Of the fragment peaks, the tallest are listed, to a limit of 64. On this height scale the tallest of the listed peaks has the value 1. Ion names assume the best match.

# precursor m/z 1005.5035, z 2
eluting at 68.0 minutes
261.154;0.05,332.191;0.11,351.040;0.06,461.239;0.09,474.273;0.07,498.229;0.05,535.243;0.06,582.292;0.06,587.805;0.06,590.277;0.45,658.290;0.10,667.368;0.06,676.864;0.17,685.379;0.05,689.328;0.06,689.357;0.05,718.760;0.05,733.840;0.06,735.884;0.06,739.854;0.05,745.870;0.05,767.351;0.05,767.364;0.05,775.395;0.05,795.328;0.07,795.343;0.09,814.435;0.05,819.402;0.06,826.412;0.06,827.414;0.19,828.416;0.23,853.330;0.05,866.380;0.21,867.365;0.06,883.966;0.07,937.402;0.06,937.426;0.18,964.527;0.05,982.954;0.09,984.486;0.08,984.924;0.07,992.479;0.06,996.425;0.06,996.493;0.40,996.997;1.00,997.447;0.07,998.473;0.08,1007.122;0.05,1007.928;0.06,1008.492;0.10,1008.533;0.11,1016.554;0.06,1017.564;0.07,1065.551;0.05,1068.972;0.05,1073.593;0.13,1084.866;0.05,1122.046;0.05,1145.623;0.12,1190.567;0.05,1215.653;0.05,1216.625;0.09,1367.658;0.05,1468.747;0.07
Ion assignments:
261.154 → y3
332.191 → y4
461.239 → y5
590.277 → y6
658.290 → b5
676.864 → y14++
689.357 → y7
767.351 → a6
775.395 → b14++
795.343 → b6
827.414 → y16++
866.380 → b7
883.966 → y17++
937.426 → b8
996.493 → prec-H2O++
996.997 → prec-NH3++
1016.554 → y10
1017.564 → y10 isotope
1073.593 → y11
1190.567 → b11-H2O
1215.653 → y13
ID: ENIWDHAAGTIIVEEAGGK [confident]
Modifications: none | Chemical formula: C88H136N24O30 | Theoretical neutral mass: 2008.9854 Da | Mass error: +3.5 ppm | Cleavages seen: 12 of 18 | Precursor neutral mass: 2008.992 Da

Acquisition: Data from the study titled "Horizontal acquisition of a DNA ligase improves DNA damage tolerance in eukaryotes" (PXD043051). The sample comes from Adineta vaga. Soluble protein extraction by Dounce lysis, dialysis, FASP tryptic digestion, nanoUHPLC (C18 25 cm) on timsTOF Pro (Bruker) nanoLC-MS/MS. Recorded for this sample: material: whole animal soluble protein extract. The protease used was trypsin. The data come from timsTOF Pro.